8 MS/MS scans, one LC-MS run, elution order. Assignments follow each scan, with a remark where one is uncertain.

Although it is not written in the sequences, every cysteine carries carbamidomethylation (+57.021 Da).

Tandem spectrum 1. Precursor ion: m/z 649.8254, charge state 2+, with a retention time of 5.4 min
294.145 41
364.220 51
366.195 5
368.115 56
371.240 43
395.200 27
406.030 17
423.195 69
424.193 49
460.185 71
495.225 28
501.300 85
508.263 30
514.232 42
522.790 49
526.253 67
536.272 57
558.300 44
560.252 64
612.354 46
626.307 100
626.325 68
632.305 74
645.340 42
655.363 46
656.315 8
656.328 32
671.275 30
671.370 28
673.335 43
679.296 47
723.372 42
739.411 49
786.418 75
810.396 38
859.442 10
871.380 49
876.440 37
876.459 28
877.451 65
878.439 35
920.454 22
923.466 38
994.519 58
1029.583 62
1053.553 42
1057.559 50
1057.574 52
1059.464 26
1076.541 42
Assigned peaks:
| m/z | ion |
|---|---|
| 626.325 | y5 |
| 876.459 | y7 +HL |
| 423.195 | b4 |
| 560.252 | b5 +H |
| 673.335 | b6 +L |
| 786.418 | b7 +I |
| 923.466 | b8 +H |
| 495.225 | y4-H2O |
| 859.442 | y7-NH3 |
| 395.200 | a4 |
| 645.340 | a6 |
Leading candidate: DIGHHLIHNN[+0.9840]K
Chance of being right: 70%
Lower-ranked matches: DIGHHLIHN[+0.9840]NK, 25%
The fragments leave the site open.

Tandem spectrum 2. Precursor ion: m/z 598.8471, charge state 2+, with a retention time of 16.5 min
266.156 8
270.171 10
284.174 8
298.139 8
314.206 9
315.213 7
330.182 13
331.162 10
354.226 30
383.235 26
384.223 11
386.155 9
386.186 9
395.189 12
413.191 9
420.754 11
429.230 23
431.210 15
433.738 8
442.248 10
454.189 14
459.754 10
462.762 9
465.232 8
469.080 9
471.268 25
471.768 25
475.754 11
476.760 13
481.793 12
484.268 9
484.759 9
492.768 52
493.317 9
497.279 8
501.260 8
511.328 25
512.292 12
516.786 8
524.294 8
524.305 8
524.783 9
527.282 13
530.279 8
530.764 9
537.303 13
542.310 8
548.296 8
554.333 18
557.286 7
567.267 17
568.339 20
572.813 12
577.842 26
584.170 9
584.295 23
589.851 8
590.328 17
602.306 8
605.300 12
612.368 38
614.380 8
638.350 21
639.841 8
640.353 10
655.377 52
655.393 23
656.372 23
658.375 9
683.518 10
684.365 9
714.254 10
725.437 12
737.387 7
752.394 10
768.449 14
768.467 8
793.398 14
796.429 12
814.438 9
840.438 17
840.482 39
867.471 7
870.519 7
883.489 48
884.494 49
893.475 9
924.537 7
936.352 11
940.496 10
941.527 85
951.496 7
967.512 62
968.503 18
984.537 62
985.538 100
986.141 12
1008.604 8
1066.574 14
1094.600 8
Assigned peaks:
| m/z | ion |
|---|---|
| 284.174 | y2 +HK |
| 383.235 | y3 +V |
| 554.333 | y4 +K[+43.0058] |
| 655.393 | y5 +T |
| 768.467 | y6 +L |
| 883.489 | y7 +D |
| 442.248 | y7 2+ |
| 984.537 | y8 +T |
| 492.768 | y8 2+ |
| 314.206 | b3 +LVT |
| 429.230 | b4 +D |
| 542.310 | b5 +L |
| 266.156 | y2-H2O |
| 537.303 | y4-NH3 |
| 638.350 | y5-NH3 |
| 433.738 | y7-NH3 2+ |
| 967.512 | y8-NH3 |
| 484.268 | y8-NH3 2+ |
| 1066.574 | y9-NH3 |
| 524.305 | b5-H2O |
| 516.786 | b9-H2O 2+ |
| 589.851 | parent-H2O 2+ |
| 590.328 | parent-NH3 2+ |
| 431.210 | int TDLT |
| 501.260 | int DLTK[+43.0058] |
| 884.494 | y7 13C |
Leading candidate: LVTDLTK[+43.0058]VHK
Chance of being right: 85%
Lower-ranked matches: n/a
Cleavages seen: 7 of 9
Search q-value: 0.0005

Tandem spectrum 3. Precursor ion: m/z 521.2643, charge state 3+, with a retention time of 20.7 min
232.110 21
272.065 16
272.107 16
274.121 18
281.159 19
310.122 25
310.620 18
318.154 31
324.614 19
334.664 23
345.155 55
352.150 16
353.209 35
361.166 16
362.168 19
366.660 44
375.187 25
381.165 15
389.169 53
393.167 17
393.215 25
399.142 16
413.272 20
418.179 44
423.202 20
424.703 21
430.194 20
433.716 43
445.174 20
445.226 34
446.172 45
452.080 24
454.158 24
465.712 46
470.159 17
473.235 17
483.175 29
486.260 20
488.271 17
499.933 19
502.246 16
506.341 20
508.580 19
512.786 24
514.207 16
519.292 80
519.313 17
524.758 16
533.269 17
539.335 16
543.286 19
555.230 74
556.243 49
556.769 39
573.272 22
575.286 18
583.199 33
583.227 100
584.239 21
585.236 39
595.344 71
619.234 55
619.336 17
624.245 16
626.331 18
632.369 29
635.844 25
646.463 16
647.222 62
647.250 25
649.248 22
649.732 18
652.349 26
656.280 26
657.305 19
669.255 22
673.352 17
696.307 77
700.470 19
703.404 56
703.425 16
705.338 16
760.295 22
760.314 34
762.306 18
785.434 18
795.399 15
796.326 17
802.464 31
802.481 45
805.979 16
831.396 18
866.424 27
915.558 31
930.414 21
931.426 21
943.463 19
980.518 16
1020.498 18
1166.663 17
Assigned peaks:
| m/z | ion |
|---|---|
| 519.292 | y4 |
| 632.369 | y5 +L |
| 703.404 | y6 +A |
| 802.481 | y7 +V |
| 915.558 | y8 +I |
| 595.344 | y10 2+ +HH |
| 760.314 | b7 |
| 430.194 | b8 2+ +V |
| 930.414 | b9 +A |
| 465.712 | b9 2+ |
| 446.172 | b5-CH4SO |
| 866.424 | b9-CH4SO |
| 499.933 | parent-CH4SO 3+ |
Leading candidate: [-18.0106]-EM[+15.9949]GGHHIVALCVLK
Chance of being right: 30%
Lower-ranked matches: n/a

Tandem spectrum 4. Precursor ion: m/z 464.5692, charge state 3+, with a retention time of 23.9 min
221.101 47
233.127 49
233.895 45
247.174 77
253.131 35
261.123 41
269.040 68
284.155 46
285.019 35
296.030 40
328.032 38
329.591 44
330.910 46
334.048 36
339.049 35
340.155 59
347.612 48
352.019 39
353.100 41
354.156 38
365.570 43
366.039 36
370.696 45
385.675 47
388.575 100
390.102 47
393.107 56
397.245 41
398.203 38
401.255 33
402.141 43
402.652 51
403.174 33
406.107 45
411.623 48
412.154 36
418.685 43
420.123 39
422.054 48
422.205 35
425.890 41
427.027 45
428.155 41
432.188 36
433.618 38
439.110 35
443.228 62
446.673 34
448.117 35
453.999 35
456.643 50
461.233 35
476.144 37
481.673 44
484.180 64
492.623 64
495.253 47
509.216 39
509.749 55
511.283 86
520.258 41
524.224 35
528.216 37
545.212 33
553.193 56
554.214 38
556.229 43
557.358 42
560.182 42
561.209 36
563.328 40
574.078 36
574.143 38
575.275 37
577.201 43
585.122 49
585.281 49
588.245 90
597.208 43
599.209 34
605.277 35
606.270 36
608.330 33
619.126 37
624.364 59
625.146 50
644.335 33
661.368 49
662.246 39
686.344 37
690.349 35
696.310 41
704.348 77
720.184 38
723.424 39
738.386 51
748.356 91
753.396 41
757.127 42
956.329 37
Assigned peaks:
| m/z | ion |
|---|---|
| 253.131 | y2 +PH |
| 340.155 | y3 +S |
| 605.277 | y5 +QH |
| 704.348 | y6 +V |
| 509.749 | y9 2+ +SNI |
| 261.123 | b2 +LM[+15.9949] |
| 461.233 | b4 +IS |
| 575.275 | b5 +N |
| 588.245 | y5-NH3 |
| 686.344 | y6-H2O |
| 443.228 | b4-H2O |
| 511.283 | b5-CH4SO |
| 624.364 | b6-CH4SO |
| 233.127 | a2 |
Leading candidate: LM[+15.9949]ISNIVQHSPH
Chance of being right: 50%
Lower-ranked matches: n/a

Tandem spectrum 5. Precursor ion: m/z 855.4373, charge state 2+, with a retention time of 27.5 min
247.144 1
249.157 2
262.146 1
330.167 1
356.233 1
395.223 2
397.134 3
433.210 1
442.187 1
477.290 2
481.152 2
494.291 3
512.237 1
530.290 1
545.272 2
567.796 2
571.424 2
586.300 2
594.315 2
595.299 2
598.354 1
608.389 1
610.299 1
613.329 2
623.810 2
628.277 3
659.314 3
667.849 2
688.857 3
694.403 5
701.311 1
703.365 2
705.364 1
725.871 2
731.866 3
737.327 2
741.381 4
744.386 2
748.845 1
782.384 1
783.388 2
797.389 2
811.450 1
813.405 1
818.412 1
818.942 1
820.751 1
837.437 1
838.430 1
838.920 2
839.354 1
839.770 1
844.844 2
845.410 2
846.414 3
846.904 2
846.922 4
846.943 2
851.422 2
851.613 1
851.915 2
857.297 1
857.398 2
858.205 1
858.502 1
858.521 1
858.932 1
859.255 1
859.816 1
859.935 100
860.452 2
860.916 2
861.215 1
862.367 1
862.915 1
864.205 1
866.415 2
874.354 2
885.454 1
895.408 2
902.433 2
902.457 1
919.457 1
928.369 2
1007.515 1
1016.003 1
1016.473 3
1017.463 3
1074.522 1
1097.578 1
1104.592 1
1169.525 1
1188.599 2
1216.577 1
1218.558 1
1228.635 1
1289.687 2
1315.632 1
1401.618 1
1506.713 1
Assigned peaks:
| m/z | ion |
|---|---|
| 395.223 | y3 +FTK |
| 494.291 | y4 +V |
| 694.403 | y6 +SI |
| 667.849 | y12 2+ |
| 247.144 | b2 +VF |
| 433.210 | b4 +EG |
| 902.433 | b8 |
| 1016.473 | b9 +N |
| 1216.577 | b11 +SI |
| 1315.632 | b12 +V |
| 731.866 | b13 2+ +F |
| 782.384 | b14 2+ +T |
| 797.389 | y14-NH3 2+ |
| 783.388 | b7-H2O |
| 846.414 | parent-H2O 2+ |
| 846.943 | parent-NH3 2+ |
| 846.922 | parent-H2O 2+ 13C |
Leading candidate: VFEGN[+0.9840]RPTNSIVFTK
Chance of being right: 40%
Lower-ranked matches: VFEGNRPTN[+0.9840]SIVFTK, 30%
The fragments leave the site open.

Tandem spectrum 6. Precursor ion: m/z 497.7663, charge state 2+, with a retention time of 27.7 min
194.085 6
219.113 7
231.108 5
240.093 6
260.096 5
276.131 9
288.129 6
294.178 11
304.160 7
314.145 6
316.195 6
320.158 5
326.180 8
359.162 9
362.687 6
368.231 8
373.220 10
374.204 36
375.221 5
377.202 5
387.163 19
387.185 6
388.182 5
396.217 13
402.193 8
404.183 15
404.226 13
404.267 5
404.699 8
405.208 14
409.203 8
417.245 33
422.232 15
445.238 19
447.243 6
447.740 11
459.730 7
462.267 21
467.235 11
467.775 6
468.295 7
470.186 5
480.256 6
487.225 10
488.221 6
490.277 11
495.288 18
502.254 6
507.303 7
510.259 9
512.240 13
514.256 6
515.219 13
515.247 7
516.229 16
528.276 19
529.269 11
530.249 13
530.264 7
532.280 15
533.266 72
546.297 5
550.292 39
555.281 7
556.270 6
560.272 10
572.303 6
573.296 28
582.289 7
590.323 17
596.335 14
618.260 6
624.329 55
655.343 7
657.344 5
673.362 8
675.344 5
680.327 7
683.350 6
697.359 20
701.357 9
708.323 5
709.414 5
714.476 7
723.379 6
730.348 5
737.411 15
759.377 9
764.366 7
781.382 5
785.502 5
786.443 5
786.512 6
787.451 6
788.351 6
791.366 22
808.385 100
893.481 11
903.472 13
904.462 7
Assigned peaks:
| m/z | ion |
|---|---|
| 294.178 | y2 +FK |
| 422.232 | y3 +Q |
| 550.292 | y4 +Q |
| 697.359 | y5 +F |
| 893.481 | y7 +IT[-18.0106] |
| 447.243 | y7 2+ |
| 445.238 | b4 |
| 573.296 | b5 +Q |
| 701.357 | b6 +Q |
| 404.226 | y3-H2O |
| 405.208 | y3-NH3 |
| 532.280 | y4-H2O |
| 533.266 | y4-NH3 |
| 680.327 | y5-NH3 |
| 555.281 | b5-H2O |
| 556.270 | b5-NH3 |
| 683.350 | b6-H2O |
| 417.245 | a4 |
| 673.362 | a6 |
| 487.225 | int T[-18.0106]FQQ |
Leading candidate: TIT[-18.0106]FQQFK
Chance of being right: 50%
Lower-ranked matches: T[-18.0106]ITFQQFK, 35%
The fragments leave the site open.

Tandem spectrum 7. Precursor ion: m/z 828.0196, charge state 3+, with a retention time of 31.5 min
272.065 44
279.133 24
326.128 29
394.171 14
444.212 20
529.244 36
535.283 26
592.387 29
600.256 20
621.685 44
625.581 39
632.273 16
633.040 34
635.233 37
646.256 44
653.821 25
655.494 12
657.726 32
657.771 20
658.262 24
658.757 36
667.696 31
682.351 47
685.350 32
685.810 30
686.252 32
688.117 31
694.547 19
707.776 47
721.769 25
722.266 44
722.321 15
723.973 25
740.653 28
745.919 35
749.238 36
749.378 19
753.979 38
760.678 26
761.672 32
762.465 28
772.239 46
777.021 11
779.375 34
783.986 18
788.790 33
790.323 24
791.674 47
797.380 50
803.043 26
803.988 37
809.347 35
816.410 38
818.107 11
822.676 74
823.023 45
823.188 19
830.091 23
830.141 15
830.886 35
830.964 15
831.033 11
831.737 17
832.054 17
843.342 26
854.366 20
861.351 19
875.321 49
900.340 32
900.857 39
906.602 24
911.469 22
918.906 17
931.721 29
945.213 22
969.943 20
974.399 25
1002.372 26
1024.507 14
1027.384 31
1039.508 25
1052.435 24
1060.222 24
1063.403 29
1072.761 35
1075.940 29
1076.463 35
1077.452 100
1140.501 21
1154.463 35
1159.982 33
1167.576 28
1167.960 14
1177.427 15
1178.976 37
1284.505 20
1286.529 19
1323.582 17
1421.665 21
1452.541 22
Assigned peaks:
| m/z | ion |
|---|---|
| 535.283 | y5 |
| 682.351 | y6 +F |
| 797.380 | y7 +D |
| 1039.508 | y9 +EL |
| 1167.576 | y10 +Q |
| 854.366 | y14 2+ |
| 918.906 | y15 2+ +Q[+0.9840] |
| 1076.463 | y18 2+ +GEE |
| 1140.501 | y19 2+ +K |
| 646.256 | b6 |
| 1063.403 | b9 +Q[+0.9840]CQ |
| 722.266 | b12 2+ +DHQ |
| 843.342 | b14 2+ +EL |
| 900.857 | b15 2+ +D |
| 974.399 | b16 2+ +F |
| 779.375 | y7-H2O |
| 1159.982 | b20-NH3 2+ |
Leading candidate: SDKGEEQ[+0.9840]CQDHQELDFISGMK
Chance of being right: 60%
Lower-ranked matches: SDKGEEQCQ[+0.9840]DHQELDFISGMK, 25%
The fragments leave the site open.

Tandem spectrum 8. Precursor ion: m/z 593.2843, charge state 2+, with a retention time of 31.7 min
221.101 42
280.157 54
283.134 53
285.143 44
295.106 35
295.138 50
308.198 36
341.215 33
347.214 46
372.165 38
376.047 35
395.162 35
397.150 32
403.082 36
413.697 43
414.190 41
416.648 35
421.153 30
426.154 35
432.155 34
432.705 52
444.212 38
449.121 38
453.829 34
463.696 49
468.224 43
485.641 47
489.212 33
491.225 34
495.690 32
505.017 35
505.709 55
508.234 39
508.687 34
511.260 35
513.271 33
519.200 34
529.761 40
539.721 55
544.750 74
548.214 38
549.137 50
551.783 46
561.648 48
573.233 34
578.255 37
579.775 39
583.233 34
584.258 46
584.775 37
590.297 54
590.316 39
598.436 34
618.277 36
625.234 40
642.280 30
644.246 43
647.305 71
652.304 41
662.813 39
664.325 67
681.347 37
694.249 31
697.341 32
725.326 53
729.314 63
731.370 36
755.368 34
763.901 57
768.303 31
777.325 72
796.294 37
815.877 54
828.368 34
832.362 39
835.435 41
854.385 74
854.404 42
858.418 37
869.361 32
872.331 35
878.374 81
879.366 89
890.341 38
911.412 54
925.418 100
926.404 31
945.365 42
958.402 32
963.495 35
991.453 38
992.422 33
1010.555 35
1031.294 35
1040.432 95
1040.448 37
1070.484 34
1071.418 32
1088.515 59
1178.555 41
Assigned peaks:
| m/z | ion |
|---|---|
| 647.305 | y5 |
| 878.374 | y7 +CA |
| 991.453 | y8 +L |
| 1088.515 | y9 +P |
| 544.750 | y9 2+ |
| 308.198 | b3 +PPL |
| 468.224 | b4 +C |
| 725.326 | b6 +AW |
| 854.385 | b7 +E |
| 925.418 | b8 +A |
| 444.212 | y4-NH3 |
| 1070.484 | y9-H2O |
| 697.341 | a6 |
| 584.775 | parent-NH3 2+ |
Leading candidate: PPLCAWEANK
Chance of being right: 80%
Lower-ranked matches: n/a

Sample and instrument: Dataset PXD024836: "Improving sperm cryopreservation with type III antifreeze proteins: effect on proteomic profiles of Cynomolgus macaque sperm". The study asks how antifreeze protein III (AFP III) protects cynomolgus macaque sperm during cryopreservation. Sperm proteomes of three groups were compared: fresh sperm, sperm frozen-thawed without AFP III, and sperm frozen-thawed with 0.1 µg/ml AFP III. Conditions of this sample: organism: Macaca fascicularis; material: sperm. Peptides were produced with trypsin as the protease. For these measurements the instrument was timsTOF Pro.